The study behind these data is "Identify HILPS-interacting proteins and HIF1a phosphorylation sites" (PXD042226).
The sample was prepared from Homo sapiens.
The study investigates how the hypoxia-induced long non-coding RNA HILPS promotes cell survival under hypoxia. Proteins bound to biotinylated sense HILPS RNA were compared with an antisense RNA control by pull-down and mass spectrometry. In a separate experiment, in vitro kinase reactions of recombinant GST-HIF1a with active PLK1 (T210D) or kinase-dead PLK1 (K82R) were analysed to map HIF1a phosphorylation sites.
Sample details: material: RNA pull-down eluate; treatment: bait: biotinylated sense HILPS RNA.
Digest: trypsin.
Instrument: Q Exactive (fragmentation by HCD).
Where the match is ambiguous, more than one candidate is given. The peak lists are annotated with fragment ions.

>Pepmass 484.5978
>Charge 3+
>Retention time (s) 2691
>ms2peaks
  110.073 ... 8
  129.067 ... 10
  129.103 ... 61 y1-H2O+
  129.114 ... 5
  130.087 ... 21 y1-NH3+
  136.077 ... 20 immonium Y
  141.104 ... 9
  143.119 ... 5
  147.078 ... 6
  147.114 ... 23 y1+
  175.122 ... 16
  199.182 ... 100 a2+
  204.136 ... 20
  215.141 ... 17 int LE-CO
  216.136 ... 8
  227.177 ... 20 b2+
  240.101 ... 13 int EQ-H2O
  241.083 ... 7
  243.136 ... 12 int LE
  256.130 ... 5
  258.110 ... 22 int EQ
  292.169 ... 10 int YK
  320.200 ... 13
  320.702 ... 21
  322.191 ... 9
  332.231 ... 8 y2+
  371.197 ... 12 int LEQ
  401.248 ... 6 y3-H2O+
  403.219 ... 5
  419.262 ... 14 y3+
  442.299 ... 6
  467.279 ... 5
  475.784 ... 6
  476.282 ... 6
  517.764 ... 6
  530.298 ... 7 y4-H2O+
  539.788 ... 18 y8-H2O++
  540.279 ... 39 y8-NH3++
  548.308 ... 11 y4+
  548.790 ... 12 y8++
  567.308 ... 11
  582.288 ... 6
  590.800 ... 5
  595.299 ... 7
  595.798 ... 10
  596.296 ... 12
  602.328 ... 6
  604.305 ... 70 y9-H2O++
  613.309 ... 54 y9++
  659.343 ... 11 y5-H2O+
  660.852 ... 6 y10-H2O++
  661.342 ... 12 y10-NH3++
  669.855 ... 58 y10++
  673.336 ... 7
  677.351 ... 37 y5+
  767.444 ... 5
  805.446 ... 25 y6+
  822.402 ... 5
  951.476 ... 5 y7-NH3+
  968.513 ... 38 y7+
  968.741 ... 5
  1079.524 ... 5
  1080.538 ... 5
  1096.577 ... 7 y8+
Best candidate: LLEQYKEESK[Carbamidomethyl]K
Reliability: 0.75
Alternative assignments: another sequence or form (0.25)
Observed mass: 1450.772 Da